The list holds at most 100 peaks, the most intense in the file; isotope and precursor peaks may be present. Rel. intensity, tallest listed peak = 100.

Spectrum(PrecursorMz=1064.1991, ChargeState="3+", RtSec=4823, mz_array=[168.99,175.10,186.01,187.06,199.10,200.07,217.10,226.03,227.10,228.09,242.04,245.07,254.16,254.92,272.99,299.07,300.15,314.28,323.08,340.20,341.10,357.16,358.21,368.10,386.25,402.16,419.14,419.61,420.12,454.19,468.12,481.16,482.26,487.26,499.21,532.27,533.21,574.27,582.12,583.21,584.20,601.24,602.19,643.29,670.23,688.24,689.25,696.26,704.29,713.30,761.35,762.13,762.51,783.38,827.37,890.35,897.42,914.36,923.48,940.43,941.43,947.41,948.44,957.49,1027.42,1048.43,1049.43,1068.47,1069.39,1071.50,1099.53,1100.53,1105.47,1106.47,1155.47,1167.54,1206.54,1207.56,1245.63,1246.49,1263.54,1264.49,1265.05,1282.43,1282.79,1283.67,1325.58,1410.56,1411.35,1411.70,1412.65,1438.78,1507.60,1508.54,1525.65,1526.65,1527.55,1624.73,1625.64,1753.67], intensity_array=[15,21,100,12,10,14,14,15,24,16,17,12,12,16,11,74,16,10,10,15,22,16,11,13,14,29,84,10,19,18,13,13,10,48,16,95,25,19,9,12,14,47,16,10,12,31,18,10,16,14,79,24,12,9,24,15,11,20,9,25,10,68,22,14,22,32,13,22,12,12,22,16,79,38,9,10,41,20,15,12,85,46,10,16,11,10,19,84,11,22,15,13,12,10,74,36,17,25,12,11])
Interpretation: ANLLSPFGK(+57.02)NPELQVDFGTGTGEGGDIPFR (prob. 0.60); ANLLSPFGKNPE(+57.02)LQVDFGTGTGEGGDIPFR (prob. 0.10)
The peaks do not settle the modification site.
Peak identities for the leading candidate:
- 168.99: b2-NH3
- 175.10: y1
- 186.01: b2
- 299.07: b3
- 402.16: y3-NH3
- 419.14: y3
- 499.21: b5
- 532.27: y4
- 533.21: y4 isotope
- 704.29: y6
- 761.35: y7
- 783.38: b8-NH3
- 890.35: y8
- 947.41: y9
- 948.44: y9 isotope
- 957.49: a9
- 1048.43: y10
- 1049.43: y10 isotope
- 1071.50: a10
- 1099.53: b10
- 1100.53: b10 isotope
- 1105.47: y11
- 1106.47: y11 isotope
- 1206.54: y12
- 1207.56: y12 isotope
- 1263.54: y13
- 1264.49: y13 isotope
- 1325.58: b12
- 1410.56: y14
- 1438.78: b13
- 1507.60: y15-H2O
- 1508.54: y15-H2O isotope
- 1525.65: y15
- 1526.65: y15 isotope
- 1624.73: y16
- 1625.64: y16 isotope

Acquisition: The digesting enzyme was trypsin. Which fragmentation method? HCD. Fragments were measured at unit resolution, so match them within 0.5 m/z.